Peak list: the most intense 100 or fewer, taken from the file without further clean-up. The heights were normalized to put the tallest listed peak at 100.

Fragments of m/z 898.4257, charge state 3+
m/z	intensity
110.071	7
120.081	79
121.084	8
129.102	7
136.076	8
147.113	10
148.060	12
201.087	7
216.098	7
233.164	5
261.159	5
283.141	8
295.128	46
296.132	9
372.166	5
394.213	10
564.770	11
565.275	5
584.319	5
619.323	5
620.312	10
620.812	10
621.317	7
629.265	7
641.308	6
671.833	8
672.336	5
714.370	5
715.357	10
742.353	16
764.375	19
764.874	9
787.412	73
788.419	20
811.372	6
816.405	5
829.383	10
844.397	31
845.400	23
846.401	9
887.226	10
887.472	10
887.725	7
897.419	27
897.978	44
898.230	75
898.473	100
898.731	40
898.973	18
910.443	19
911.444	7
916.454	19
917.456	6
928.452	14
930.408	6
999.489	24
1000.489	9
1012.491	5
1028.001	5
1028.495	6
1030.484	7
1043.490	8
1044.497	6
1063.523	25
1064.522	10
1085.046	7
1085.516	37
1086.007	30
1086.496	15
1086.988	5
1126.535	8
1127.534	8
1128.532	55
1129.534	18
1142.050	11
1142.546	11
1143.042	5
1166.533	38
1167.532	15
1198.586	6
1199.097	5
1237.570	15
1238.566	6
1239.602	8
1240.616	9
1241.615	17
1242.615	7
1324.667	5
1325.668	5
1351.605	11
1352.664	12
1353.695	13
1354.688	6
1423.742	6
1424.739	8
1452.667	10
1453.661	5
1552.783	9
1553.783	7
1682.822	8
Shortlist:
  AYHEQLSVAEITNACFEPANQMVK: 99%
Precursor error: -2.7 ppm
Intensity explained: 46%
Measured neutral mass: 2692.255 Da
Order not fixed by the main ion series: A1-H3, E4-Q5, P18-A19, N20-V23
What each peak is:
147.113,y1
619.323,y5
787.412,y7
394.213,y7^2
916.454,y8
1063.523,y9
1166.533,y10
1237.570,y11
1351.605,y12
1452.667,y13
372.166,b3
629.265,b5
742.353,b6
829.383,b7
928.452,b8
999.489,b9
1128.532,b10
564.770,b10^2
1241.615,b11
671.833,b12^2
764.375,b14^2
129.102,y1-H2O
811.372,b7-H2O
910.443,b8-H2O
201.087,internal AE
216.098,internal TN
283.141,internal PAN
641.308,internal PANQMV
110.071,immonium H
120.081,immonium F
136.076,immonium Y
121.084,immonium F iso1
565.275,b10^2 iso1
672.336,b12^2 iso1
764.874,b14^2 iso1
788.419,y7 iso1
911.444,b8-H2O iso1
917.456,y8 iso1
1000.489,b9 iso1
1064.522,y9 iso1
1129.534,b10 iso1
1167.532,y10 iso1
1238.566,y11 iso1
1242.615,b11 iso1
1453.661,y13 iso1

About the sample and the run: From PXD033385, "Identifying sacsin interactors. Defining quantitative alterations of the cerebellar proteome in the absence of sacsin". Organisms in this study: Homo sapiens and Mus musculus. The sample: strain: C57BL/6; material: cerebellum; genotype: wild type; extract: whole tissue lysate (8 M urea); method: Orbitrap Exploris 480. The digestion used trypsin. These are HCD spectra.